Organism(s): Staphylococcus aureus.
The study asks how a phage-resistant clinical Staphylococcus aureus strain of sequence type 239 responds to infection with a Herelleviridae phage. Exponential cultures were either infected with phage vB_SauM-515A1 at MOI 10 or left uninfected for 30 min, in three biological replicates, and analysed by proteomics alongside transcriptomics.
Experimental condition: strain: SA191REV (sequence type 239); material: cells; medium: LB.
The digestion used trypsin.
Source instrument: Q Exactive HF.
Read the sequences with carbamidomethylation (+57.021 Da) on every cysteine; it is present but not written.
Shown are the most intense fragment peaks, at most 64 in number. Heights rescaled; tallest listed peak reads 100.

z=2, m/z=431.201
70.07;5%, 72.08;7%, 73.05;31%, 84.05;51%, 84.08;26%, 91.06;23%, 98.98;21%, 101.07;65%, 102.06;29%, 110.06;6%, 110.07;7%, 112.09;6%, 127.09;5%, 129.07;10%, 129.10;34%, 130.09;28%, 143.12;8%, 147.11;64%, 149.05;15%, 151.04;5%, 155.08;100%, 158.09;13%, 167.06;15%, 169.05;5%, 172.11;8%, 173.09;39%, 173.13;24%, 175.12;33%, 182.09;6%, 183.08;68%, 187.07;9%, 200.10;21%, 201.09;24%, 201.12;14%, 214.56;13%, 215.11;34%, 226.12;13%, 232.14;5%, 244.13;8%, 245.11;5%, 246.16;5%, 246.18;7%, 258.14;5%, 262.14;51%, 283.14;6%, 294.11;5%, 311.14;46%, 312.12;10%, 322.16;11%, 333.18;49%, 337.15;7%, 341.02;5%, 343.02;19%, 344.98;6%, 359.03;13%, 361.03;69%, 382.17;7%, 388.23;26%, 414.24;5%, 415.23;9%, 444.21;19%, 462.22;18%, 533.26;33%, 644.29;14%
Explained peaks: 84.05 immonium E-H2O, 84.08 immonium K-NH3, 101.07 immonium Q, 102.06 a1, 129.10 y1-H2O, 130.09 y1-NH3, 147.11 y1, 173.09 a2, 183.08 b2-H2O, 201.09 b2, 244.13 y2-H2O, 245.11 y2-NH3, 262.14 y2, 311.14 b3-H2O, 312.12 b3-NH3, 322.16 y6-H2O²⁺, 333.18 y3, 382.17 b4-H2O, 444.21 y4-H2O, 462.22 y4, 533.26 y5, 644.29 y6-NH3
Top candidate: EAQAEADK (99%)
Formula: C34H56N10O16; Theoretical neutral mass: 860.3876 Da; Bonds covered: 6 of 7; Measured neutral mass: 860.387 Da; Stretches of unproven order: E1-A2